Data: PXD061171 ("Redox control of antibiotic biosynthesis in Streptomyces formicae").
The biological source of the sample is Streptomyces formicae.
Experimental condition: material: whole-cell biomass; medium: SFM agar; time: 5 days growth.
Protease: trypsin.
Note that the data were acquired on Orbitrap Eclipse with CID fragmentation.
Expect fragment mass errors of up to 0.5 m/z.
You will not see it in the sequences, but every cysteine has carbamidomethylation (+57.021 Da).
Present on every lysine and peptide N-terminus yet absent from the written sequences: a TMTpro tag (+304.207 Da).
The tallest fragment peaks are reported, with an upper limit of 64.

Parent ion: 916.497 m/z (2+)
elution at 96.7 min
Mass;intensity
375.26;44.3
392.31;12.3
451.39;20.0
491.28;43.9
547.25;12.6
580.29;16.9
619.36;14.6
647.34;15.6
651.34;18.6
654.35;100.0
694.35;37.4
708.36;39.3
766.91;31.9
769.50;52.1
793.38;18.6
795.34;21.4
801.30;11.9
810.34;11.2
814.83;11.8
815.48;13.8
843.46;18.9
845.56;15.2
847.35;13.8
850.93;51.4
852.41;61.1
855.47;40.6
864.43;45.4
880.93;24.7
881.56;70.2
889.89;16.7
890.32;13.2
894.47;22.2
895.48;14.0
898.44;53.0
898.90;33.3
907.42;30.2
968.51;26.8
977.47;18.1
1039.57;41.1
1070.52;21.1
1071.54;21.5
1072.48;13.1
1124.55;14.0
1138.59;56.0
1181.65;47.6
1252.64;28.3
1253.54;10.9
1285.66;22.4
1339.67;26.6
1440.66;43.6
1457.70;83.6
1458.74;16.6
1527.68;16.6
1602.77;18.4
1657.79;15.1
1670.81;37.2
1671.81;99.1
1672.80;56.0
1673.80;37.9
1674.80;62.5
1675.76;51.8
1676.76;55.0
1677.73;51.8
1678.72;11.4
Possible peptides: {"STSAGFLAVFGDSLR": 0.99}
Mods: only the fixed ones; Formula: C76[13C]7H131N19[15N]2O25; Calculated monoisotopic mass: 1830.9801 Da; Bonds covered: 12 of 14; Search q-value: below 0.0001; Species: Streptomyces formicae; Measured neutral mass: 1830.979 Da; Residues whose order the peaks leave open: G11-D12, S13-L14
Peak identities:
y3 +SLR 375.26
y5 +GD 547.25
y6 +F 694.35
y7 +V 793.38
y8 +A 864.43
y9 +L 977.47
y10 +F 1124.55
y11 +G 1181.65
y12 +A 1252.64
y13 +S 1339.67
y14 +T 1440.66
b1 +S 392.31
b3 +TS 580.29
b4 +A 651.34
b5 +G 708.36
b6 +F 855.47
b7 +L 968.51
b8 +A 1039.57
b9 +V 1138.59
b10 +F 1285.66
b12 +GD 1457.70
b14 +SL 1657.79
y8-NH3 847.35
precursor-H2O++ 907.42
y12 M+1 1253.54
b12 M+1 1458.74